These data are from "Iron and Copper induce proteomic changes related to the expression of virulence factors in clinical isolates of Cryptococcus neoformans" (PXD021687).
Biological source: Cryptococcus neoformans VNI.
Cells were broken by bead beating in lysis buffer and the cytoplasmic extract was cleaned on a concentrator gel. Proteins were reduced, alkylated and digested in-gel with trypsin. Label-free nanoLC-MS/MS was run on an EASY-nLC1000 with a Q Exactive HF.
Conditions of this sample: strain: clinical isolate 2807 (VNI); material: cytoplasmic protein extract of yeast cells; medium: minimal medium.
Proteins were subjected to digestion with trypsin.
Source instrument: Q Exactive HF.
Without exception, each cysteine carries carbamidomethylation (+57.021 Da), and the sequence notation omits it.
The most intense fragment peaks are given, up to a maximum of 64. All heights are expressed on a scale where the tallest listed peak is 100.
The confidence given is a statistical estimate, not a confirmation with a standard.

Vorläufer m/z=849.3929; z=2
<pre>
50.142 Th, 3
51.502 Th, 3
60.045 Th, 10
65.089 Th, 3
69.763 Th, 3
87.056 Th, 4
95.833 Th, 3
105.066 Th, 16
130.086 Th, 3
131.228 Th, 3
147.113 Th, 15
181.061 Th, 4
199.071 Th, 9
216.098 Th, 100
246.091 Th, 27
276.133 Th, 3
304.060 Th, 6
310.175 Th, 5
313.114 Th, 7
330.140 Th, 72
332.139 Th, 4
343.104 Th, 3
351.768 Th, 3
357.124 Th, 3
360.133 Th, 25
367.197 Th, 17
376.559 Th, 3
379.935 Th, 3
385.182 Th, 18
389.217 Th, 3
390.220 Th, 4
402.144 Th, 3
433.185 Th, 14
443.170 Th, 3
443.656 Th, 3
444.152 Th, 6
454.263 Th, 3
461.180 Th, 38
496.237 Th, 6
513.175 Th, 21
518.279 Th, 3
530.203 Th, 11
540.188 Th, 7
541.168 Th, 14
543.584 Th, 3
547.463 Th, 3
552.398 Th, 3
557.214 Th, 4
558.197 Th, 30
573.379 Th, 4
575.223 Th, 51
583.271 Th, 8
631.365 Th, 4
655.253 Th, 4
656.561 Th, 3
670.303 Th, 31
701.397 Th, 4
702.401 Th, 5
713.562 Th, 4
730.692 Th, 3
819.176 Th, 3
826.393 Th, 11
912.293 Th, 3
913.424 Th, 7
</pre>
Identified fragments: 147.113 y1, 310.175 y2, 367.197 y3, 496.237 y4, 583.271 y5, 670.303 y6, 826.393 y8, 913.424 y9, 216.098 b2, 330.140 b3, 461.180 b4, 575.223 b5, 130.086 y1-NH3, 199.071 b2-NH3, 313.114 b3-NH3, 443.170 b4-H2O, 444.152 b4-NH3, 557.214 b5-H2O, 558.197 b5-NH3, 655.253 b6-NH3, 60.045 a1, 433.185 a4, 246.091 NM internal, 360.133 NMN internal, 454.263 PISGV internal, 87.056 imm N
Suggested sequence: SQNMNPISGVSSEGYK
Certainty: almost certain
PTMs: none
Formula: C70H112N20O27S
Calculated monoisotopic mass: 1696.7726 Da
Mass error: -0.8 ppm
Taxon: Cryptococcus neoformans
Observed mass: 1696.771 Da
Residues whose order the peaks leave open: S1-Q2, P6-I7, G9-V10